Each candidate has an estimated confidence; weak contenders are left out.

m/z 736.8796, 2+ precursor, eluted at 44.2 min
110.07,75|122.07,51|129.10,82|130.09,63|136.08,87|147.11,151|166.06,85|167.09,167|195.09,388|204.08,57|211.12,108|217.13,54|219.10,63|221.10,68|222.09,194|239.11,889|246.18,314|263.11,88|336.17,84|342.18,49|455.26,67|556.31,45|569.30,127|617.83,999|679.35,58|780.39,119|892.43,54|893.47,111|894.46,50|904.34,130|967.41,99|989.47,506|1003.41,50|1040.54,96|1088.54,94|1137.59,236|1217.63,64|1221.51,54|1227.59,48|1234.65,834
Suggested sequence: THPPFLTFNGDVK
Match confidence: almost certain
Modifications: none; Elemental formula: C69H101N17O19; Monoisotopic mass: 1471.7460 Da; Explained intensity: 66%; From protein: Chloride intracellular channel protein 5 (CLIC5, Q9NZA1); Location: 229-241; Protein's organism: Homo sapiens; Residues whose order the peaks leave open: T1-H2, F8-D11
Peak annotations:
110.07: imm. H
129.10: y1-H2O
130.09: y1-NH3
147.11: y1
211.12: a2
221.10: b2-H2O
239.11: b2
246.18: y2
336.17: b3
342.18: int PPF
455.26: int PPFL
556.31: int PPFLT
569.30: y10++
617.83: y11++
679.35: y6
780.39: y7
893.47: y8
1040.54: y9
1137.59: y10
1227.59: b11
1234.65: y11

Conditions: Sample organism: Homo sapiens. The data were collected using HCD fragmentation.